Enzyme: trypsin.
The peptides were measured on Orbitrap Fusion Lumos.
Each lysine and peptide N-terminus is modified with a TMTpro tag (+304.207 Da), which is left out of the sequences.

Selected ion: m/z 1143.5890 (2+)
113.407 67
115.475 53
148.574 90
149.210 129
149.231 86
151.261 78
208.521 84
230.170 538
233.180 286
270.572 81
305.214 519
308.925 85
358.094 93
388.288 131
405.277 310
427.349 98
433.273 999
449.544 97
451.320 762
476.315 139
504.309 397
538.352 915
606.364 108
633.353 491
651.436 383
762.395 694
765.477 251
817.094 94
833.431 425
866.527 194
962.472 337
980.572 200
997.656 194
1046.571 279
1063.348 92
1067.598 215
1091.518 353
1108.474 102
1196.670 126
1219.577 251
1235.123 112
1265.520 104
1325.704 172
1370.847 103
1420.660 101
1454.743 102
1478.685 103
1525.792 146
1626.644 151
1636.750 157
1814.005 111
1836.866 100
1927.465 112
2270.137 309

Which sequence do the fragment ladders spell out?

Precursor at m/z 1143.5890 and 2+, hence neutral mass 2285.163 Da.

Take water plus a proton (19.018) as the start and read the y series from the C-terminus:
y1 451.320: +432.302 = K(+304.21)
y2 538.352: +87.032 = S
y3 651.436: +113.084 = L/I
y4 765.477: +114.041 = N
y5 866.527: +101.050 = T
y6 980.572: +114.045 = N
y7 1067.598: +87.026 = S
Delta (MH+ - last y): 1218.57 = unidentified residues

In the b series, reading runs from the N-terminus and begins at a proton (1.007):
b1 433.273: +432.266 = Q with the terminal +304.21
b2 504.309: +71.036 = A
b3 633.353: +129.044 = E
b4 762.395: +129.042 = E
b5 833.431: +71.036 = A
b6 962.472: +129.041 = E
b7 1091.518: +129.046 = E
b8 1219.577: +128.059 = Q
b10 1420.660: +201.083 = a gap consistent with N + S

The matching peptide is QAEEAEEQSNTNLSK; 2285.163 Da is its calculated mass. Caveat: nothing in these steps tells L from I.

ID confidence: 99%
Identified fragments: 305.21 = tag ion; 405.28 = a1; 433.27 = b1; 451.32 = y1; 476.32 = a2; 504.31 = b2; 538.35 = y2; 633.35 = b3; 651.44 = y3; 762.40 = b4; 765.48 = y4; 833.43 = b5; 866.53 = y5; 962.47 = b6; 980.57 = y6; 1067.60 = y7; 1091.52 = b7; 1219.58 = b8; 1420.66 = b10; 1836.87 = y14-NH3